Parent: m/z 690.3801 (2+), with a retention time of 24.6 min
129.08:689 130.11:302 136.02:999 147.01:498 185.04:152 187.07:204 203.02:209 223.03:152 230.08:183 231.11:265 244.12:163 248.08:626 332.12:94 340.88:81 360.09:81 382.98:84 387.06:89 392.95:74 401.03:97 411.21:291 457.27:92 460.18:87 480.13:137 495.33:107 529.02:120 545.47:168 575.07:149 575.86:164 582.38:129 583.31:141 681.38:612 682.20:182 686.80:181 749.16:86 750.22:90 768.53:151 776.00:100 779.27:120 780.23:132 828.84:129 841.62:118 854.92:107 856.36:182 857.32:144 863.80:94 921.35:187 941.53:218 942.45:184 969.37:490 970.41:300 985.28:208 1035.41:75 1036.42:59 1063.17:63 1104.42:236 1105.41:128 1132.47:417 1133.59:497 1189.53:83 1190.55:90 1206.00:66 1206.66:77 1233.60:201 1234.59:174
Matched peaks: 147.01 = y1; 248.08 = y2; 411.21 = y3; 779.27 = y7; 231.11 = b2; 332.12 = b3; 856.36 = b8; 969.37 = b9; 1132.47 = b10; 1233.60 = b11; 129.08 = y1-H2O; 230.08 = y2-H2O; 392.95 = y3-H2O; 583.31 = b5-H2O; 203.02 = a2; 681.38 = parent-H2O(2+); 136.02 = imm Y; 970.41 = b9 iso1; 1234.59 = b11 iso1
Putative peptide: TETIRPASIYTK 0.99
Modified residues: none | Elemental formula: C61H102N16O20 | Calculated mass: 1378.7456 Da | Matched intensity: 51% | Bond coverage: 7 of 11 | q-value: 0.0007 | Organism: Xenopus laevis | Neutral mass: 1378.746 Da | Order not fixed by the main ion series: T1-E2, I4-R5, P6-S8

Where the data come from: Species sampled: Xenopus laevis. Experimental condition: material: egg extract; extract: biotinylated H3.3 N-terminal tail peptide pull-down, streptavidin beads. Proteins were proteolysed with trypsin. MS instrument: Orbitrap Fusion | fragmentation: HCD. Fragment m/z values are accurate only to about 0.5.